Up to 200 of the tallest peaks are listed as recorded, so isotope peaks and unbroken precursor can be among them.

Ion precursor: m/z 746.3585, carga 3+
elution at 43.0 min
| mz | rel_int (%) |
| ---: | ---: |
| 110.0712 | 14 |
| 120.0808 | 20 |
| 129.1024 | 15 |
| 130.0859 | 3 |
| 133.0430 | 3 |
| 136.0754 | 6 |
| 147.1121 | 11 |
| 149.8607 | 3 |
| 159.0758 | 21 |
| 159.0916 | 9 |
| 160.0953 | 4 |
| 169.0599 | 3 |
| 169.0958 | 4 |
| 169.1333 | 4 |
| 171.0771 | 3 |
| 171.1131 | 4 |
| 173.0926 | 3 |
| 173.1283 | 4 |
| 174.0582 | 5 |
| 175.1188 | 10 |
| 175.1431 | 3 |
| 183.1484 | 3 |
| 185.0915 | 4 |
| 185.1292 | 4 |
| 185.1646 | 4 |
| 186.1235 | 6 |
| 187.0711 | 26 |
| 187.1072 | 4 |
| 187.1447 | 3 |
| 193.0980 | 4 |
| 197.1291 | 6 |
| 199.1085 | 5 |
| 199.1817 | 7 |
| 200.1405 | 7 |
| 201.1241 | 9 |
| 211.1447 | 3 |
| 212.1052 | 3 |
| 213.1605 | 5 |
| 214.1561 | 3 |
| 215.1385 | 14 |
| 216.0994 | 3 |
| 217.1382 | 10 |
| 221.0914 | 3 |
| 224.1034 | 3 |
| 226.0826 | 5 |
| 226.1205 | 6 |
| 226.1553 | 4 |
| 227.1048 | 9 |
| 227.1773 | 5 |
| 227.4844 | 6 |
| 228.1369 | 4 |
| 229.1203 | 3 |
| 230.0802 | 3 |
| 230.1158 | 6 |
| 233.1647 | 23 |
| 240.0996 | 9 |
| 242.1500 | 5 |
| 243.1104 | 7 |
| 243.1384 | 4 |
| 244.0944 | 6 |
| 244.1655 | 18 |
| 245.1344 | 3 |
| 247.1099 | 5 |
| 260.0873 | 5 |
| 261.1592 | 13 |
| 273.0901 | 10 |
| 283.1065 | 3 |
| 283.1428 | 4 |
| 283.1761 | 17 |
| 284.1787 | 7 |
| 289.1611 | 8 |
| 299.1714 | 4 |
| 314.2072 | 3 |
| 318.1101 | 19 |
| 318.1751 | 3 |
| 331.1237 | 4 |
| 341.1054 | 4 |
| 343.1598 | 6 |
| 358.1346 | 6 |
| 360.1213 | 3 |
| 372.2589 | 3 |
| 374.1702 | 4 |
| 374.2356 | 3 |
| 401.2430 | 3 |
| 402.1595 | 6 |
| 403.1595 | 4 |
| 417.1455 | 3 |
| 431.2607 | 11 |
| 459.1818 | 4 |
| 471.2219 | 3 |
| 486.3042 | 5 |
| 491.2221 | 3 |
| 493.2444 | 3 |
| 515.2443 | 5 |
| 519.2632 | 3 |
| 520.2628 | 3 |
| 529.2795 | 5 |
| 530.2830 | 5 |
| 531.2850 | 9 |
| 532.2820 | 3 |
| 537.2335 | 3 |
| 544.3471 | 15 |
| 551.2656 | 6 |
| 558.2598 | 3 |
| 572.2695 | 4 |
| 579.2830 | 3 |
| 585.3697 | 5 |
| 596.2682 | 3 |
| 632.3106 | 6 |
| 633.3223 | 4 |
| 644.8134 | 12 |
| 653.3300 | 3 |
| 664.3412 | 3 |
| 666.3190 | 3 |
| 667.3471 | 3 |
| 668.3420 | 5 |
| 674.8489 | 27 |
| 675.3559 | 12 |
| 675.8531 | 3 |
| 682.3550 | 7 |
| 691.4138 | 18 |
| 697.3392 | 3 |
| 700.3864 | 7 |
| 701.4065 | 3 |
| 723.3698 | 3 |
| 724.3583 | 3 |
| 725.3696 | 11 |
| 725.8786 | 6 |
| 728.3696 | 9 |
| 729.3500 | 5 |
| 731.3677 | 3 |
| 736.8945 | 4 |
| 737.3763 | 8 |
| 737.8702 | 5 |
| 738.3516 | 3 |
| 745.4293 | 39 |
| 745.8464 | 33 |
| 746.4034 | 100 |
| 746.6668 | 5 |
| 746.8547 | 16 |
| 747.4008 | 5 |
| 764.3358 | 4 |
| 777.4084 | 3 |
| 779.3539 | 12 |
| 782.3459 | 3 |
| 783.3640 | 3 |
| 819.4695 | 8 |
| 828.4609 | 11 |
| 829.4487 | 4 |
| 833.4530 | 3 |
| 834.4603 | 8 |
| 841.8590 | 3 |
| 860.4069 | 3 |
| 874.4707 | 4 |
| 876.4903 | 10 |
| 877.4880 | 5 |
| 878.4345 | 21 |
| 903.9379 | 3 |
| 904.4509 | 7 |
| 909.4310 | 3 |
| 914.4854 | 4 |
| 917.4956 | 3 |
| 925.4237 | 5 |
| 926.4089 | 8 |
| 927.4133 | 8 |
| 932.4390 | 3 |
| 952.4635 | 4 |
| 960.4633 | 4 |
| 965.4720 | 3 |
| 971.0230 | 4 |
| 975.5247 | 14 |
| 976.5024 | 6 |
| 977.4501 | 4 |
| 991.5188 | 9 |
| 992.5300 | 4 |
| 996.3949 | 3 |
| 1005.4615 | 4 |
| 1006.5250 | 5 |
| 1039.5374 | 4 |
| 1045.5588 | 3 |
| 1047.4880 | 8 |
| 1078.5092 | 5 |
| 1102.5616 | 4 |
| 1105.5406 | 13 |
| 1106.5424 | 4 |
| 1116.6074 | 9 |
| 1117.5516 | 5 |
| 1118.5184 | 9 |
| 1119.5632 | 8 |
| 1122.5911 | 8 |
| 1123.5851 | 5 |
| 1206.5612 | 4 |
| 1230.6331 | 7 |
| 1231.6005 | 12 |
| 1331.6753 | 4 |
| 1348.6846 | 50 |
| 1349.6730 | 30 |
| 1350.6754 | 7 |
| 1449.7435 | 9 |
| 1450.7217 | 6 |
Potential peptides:
- DAMLDNQTPEFFQDVNKPK [0.99]
Molecular formula: C98H149N25O33S; Theoretical neutral mass: 2236.0470 Da; Precursor error: +3.0 ppm; Bonds covered: 14 of 18; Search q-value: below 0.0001; From protein: Fatty acid synthase (FASN, Q71SP7); Location: 1979-1997; Organism: Bos taurus; Precursor neutral mass: 2236.054 Da
Peak labels: 147.1121 y1, 244.1655 y2, 372.2589 y3, 486.3042 y4, 585.3697 y5, 700.3864 y6, 828.4609 y7, 975.5247 y8, 1122.5911 y9, 1348.6846 y11, 674.8489 y11 2+, 1449.7435 y12, 725.3696 y12 2+, 903.9379 y15 2+, 960.4633 y16 2+, 187.0711 b2, 318.1101 b3, 129.1024 y1-H2O, 130.0859 y1-NH3, 226.1553 y2-H2O, 1331.6753 y11-NH3, 169.0599 b2-H2O, 159.0758 a2, 343.1598 int(LDN), 358.1346 int(DNQ), 374.1702 int(PEF), 459.1818 int(DNQT), 471.2219 int(LDNQ), 120.0808 immonium F, 675.3559 y11 2+ iso1, 675.8531 y11 2+ iso2, 1123.5851 y9 iso1

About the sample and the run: Sample organism: Bos taurus. Recorded for this sample: strain: Holstein; material: rumen epithelium. The proteins underwent trypsin digestion. Instrument and fragmentation method: Q Exactive HF, HCD.